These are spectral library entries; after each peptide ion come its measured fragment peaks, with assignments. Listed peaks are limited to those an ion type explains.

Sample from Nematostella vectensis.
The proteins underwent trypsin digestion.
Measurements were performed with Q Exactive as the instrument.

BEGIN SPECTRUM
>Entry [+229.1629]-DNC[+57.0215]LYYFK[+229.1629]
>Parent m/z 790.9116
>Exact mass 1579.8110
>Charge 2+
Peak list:
120.0806(8) = immonium F
133.0425(2) = immonium C(cam)
136.0750(14) = immonium Y
230.1693(100) = whole tag
274.1205(1) = int(C[+57.0215]L)
275.0795(4) = int(NC[+57.0215])
317.2010(6) = a1
345.1959(30) = b1
376.2744(50) = y1
388.1638(4) = int(NC[+57.0215]L)
431.2442(6) = a2
437.1845(2) = int(C[+57.0215]LY)
459.2389(12) = b2
523.3423(33) = y2
591.2733(21) = a3
619.2684(37) = b3
686.4048(38) = y3
704.3570(23) = a4
715.3268(2) = b4-NH3
732.3519(40) = b4
781.9048(4) = parent-H2O++
782.3950(17) = parent-NH3++
849.4678(29) = y4
867.4199(17) = a5
878.3864(3) = b5-NH3
895.4141(51) = b5
962.5513(12) = y5
1030.4830(8) = a6
1041.4497(2) = b6-NH3
1058.4778(29) = b6
1122.5817(7) = y6
1177.5508(4) = a7
1205.5432(11) = b7
1219.5934(2) = y7-NH3
1236.6235(12) = y7
END SPECTRUM
P(correct): 0.99

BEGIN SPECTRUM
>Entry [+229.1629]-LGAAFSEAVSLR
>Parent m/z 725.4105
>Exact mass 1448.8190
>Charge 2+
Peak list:
102.0540(9) = immonium E
112.0857(5) = immonium R-NH3
120.0795(9) = immonium F
158.0904(11) = y1-NH3
173.1262(12) = int(SL-CO)
175.1167(62) = y1
187.1054(2) = int(VS)
199.0687(5) = int(SE-H2O)
201.1208(10) = int(SL)
217.0789(5) = int(SE)
230.1673(100) = whole tag
240.1312(2) = int(AVS-H2O)
258.1419(2) = int(AVS)
271.1729(10) = y2-NH3
288.1151(3) = int(SEA)
288.1991(7) = y2
315.2552(32) = a1
343.2496(34) = b1
358.2038(13) = y3-NH3
372.2767(2) = a2
375.2305(6) = y3
400.2706(18) = b2
435.1830(2) = int(AFSE)
443.3128(10) = a3
457.2713(2) = y4-NH3
471.3067(20) = b3
474.2975(2) = y4
514.3488(4) = a4
542.3427(26) = b4
545.3337(28) = y5
661.4152(4) = a5
674.3757(4) = y6
689.4094(20) = b5
716.4026(14) = parent-H2O++
758.4293(8) = b6-H2O
761.4058(9) = y7
776.4403(14) = b6
877.4850(6) = a7
887.4714(3) = b7-H2O
905.4811(35) = b7
908.4715(14) = y8
948.5196(3) = a8
976.5169(40) = b8
979.5070(18) = y9
1047.5892(2) = a9
1050.5450(12) = y10
1075.5837(18) = b9
1089.5601(2) = y11-H2O
1090.5382(2) = y11-NH3
1107.5647(65) = y11
1144.6062(9) = b10-H2O
1162.6174(12) = b10
1257.6869(3) = b11-H2O
END SPECTRUM
P(correct): 0.99

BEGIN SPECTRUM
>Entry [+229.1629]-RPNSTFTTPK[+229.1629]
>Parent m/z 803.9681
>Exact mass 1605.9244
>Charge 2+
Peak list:
112.0868(4) = immonium R-NH3
120.0805(4) = immonium F
230.1693(92) = whole tag
376.2744(16) = y1
386.2701(59) = b1
473.3267(100) = y2
558.8020(6) = b8-H2O++
567.8088(4) = b8++
574.3743(17) = y3
597.3657(4) = b3
611.3366(4) = y9++
675.4205(8) = y4
768.4205(3) = b5-NH3
794.9630(24) = parent-H2O++
822.4850(8) = y5
915.4877(6) = b6-NH3
923.5338(3) = y6
932.5126(3) = b6
1005.5660(5) = a7
1010.5697(3) = y7
1016.5352(6) = b7-NH3
1033.5630(4) = b7
1106.6119(17) = a8
1116.5951(5) = b8-H2O
1117.5745(9) = b8-NH3
1134.6069(18) = b8
1203.6514(4) = y9-H2O
1221.6633(43) = y9
END SPECTRUM
P(correct): 0.99

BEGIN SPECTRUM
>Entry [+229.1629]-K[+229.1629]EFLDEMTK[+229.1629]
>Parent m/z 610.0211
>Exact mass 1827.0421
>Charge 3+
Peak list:
102.0549(2) = immonium E
104.0528(5) = immonium M
120.0805(10) = immonium F
230.1692(53) = whole tag
376.2741(24) = y1
477.3214(27) = y2
559.4307(9) = a1
587.4258(9) = b1
608.3610(20) = y3
688.4728(17) = a2
716.4672(41) = b2
719.3939(6) = y4-H2O
737.4030(31) = y4
835.5406(21) = a3
852.4287(19) = y5
863.5358(35) = b3
948.6244(18) = a4
965.5129(9) = y6
976.6190(16) = b4
1091.6455(100) = b5
1112.5807(6) = y7
1192.6924(10) = a6
1220.6874(6) = b6
1241.6227(5) = y8
1323.7336(4) = a7
1351.7278(17) = b7
1424.7810(2) = a8
1434.7622(4) = b8-H2O
1452.7733(6) = b8
END SPECTRUM
P(correct): 0.99